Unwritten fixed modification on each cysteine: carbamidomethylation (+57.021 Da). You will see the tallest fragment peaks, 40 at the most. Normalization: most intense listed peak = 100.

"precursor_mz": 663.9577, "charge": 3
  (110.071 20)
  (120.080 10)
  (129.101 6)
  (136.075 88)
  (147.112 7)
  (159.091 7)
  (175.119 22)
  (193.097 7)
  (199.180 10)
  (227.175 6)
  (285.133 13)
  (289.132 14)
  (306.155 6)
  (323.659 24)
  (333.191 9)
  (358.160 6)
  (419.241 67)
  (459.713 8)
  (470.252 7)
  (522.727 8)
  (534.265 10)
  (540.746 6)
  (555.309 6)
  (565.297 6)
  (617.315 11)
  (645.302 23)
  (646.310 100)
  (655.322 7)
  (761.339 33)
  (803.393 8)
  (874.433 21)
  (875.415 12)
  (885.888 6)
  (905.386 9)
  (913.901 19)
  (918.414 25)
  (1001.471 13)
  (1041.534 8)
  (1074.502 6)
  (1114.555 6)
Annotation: [(110.071, "immonium H"), (120.080, "immonium F"), (129.101, "y1-18"), (136.075, "immonium Y"), (147.112, "y1"), (159.091, "immonium W"), (193.097, "a2"), (333.191, "y2"), (459.713, "y6(2+)"), (470.252, "y3"), (617.315, "y4"), (645.302, "y10(2+)"), (803.393, "y5"), (905.386, "y15-17(2+)"), (913.901, "y15(2+)"), (918.414, "y6"), (1074.502, "y8")]
Proposed peptide: YGDNNHSQGVN[Deamidated]WFHWK, firm
Elemental formula: C91H116N26O26
Calculated monoisotopic mass: 1988.8554 Da
Mass error: -2.1 ppm
Matched intensity: 40%
Backbone bonds with an ion: 9 of 15
Protein's organism: Homo sapiens
Neutral mass: 1988.851 Da
Order taken from the database: G2-H6, S7-Q8, G9-V10

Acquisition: Organism: Homo sapiens. Sample conditions: material: colon biopsy tissue; clinical group: severe ulcerative colitis; treatment: none (no infliximab history). Digestion of the proteins employed trypsin. These are HCD spectra acquired on Orbitrap Exploris 480.